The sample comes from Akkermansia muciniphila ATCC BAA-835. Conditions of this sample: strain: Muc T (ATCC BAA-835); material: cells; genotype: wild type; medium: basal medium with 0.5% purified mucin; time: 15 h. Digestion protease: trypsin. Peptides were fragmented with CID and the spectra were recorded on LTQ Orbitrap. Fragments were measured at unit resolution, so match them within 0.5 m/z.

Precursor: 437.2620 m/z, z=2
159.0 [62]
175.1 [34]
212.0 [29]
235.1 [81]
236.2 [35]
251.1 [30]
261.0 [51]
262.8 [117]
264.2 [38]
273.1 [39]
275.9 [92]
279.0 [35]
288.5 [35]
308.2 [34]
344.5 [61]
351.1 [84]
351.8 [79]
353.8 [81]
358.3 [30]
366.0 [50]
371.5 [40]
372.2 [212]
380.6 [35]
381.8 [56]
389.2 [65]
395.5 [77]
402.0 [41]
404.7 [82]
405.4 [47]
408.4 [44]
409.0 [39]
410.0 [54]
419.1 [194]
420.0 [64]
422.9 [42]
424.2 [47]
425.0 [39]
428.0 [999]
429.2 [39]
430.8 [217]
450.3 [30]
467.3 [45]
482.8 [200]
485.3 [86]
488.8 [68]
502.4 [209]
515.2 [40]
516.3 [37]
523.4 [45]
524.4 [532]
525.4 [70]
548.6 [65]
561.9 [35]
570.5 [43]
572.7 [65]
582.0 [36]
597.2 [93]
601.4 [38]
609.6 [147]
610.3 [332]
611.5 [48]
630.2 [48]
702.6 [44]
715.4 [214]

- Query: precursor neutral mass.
  By the relation M = (m/z − 1.00728) × 2, M is 872.509 Da.

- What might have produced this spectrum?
  ASGGVLTIR
Confidence: very strong

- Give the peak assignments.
  175.1 [y1], 273.1 [b4], 372.2 [b5], 389.2 [y3], 428.0 [parent-H2O 2+], 467.3 [b6-H2O], 485.3 [b6], 502.4 [y4], 601.4 [y5], 715.4 [y7]

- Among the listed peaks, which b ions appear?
  b4, b5 and b6.